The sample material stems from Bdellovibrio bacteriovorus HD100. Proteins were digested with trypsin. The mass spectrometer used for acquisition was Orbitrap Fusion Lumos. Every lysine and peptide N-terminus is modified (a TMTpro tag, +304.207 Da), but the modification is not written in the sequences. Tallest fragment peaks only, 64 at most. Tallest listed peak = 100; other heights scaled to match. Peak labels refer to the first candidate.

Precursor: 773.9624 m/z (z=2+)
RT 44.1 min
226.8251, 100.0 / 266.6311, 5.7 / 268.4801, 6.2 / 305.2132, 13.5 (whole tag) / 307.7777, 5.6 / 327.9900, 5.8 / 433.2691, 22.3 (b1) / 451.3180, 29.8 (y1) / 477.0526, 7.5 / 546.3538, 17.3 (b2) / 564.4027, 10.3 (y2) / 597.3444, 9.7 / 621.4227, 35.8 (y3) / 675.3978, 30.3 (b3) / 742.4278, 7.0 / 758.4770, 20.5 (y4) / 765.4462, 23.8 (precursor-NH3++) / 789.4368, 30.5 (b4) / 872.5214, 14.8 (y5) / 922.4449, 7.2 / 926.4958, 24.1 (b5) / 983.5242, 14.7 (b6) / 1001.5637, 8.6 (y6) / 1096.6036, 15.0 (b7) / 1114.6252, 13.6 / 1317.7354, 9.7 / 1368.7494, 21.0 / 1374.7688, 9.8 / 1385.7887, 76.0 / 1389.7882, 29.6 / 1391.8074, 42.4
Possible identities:
  QLENHGLK (confidence 99%)
Calculated mass: 1545.9124 Da; Error: -1.4 ppm; Matched intensity: 47%; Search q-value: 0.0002; Protein: Lon protease (lon, Q6MH16); Protein positions: 509-516; Taxon: Bdellovibrio bacteriovorus; Observed mass: 1545.910 Da; Stretches of unproven order: none